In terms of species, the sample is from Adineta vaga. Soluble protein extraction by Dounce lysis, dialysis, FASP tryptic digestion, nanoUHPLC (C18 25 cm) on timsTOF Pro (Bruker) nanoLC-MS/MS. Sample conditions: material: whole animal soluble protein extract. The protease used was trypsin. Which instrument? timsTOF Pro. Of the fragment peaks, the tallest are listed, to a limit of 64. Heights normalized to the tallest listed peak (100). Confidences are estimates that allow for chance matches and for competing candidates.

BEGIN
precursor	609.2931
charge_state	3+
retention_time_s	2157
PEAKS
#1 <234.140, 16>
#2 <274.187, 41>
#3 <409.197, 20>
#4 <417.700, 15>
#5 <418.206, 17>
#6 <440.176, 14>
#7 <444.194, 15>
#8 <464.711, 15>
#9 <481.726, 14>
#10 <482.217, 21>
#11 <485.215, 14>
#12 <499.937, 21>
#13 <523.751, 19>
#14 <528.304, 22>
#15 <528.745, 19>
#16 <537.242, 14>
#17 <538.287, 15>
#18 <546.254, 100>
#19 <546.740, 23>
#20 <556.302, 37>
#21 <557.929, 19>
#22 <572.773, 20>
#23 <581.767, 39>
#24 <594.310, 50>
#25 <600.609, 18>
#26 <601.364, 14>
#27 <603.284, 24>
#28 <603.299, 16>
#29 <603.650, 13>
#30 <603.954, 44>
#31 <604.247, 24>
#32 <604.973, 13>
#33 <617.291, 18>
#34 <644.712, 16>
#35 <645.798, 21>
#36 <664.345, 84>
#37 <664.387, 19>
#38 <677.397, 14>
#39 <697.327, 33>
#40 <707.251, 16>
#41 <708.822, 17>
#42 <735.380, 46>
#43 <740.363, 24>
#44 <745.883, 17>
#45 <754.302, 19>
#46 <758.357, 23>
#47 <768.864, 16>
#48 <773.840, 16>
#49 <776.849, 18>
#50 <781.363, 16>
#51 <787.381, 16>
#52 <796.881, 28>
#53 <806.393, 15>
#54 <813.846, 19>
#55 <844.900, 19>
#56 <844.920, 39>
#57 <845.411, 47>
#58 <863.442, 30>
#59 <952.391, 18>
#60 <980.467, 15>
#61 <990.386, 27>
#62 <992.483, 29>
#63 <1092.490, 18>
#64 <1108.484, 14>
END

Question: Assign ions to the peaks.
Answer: 274.187 -> y2+, 664.345 -> y6+, 735.380 -> y7+, 863.442 -> y8+, 992.483 -> y9+, 844.900 -> y15++, 556.302 -> b5+, 417.700 -> b7++, 482.217 -> b8++, 546.254 -> b9++, 581.767 -> b10++, 617.291 -> b11++, 645.798 -> b12++, 776.849 -> b14++, 787.381 -> y14-H2O++, 538.287 -> b5-H2O+, 537.242 -> b9-H2O++, 572.773 -> b10-H2O++, 528.304 -> a5+, 603.284 -> prec-H2O+++

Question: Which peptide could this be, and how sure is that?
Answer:
1) HPAIHYDEQAAGFDVR | 0.99

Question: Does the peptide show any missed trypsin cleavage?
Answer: It has none.

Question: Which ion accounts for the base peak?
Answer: It is b9++ at m/z 546.254: the first 9 residues (HPAIHYDEQ), charge 2+.